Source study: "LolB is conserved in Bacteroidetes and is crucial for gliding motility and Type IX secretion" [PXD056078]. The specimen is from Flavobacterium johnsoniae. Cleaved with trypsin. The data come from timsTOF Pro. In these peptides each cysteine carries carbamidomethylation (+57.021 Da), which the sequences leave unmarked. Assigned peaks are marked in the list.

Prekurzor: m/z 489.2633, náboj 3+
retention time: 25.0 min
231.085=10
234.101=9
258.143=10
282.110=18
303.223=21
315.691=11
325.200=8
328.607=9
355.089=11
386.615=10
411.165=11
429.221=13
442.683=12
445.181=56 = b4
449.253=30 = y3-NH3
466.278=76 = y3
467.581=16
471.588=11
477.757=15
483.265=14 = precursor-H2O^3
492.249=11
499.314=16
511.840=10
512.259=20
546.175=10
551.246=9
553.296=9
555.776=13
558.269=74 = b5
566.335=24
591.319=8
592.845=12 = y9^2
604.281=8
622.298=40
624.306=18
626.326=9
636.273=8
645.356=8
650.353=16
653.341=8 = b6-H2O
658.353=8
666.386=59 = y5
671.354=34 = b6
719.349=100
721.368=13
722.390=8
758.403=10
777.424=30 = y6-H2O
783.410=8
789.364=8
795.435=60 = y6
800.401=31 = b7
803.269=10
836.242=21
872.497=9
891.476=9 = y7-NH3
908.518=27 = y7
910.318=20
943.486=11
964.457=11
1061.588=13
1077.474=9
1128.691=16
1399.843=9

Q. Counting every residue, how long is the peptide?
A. 12 residues long.

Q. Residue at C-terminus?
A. Arginine [R].

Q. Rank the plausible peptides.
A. {"GSHYLIETVYKR": 0.99}

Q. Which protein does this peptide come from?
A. ABC-type Fe3+/spermidine/putrescine transport systems, ATPase components (SAMN05444388_103240, A0A1M7DJL4), residues 281 to 292 (shared; other genes: 1).

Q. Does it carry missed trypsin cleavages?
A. n = 1; after K11.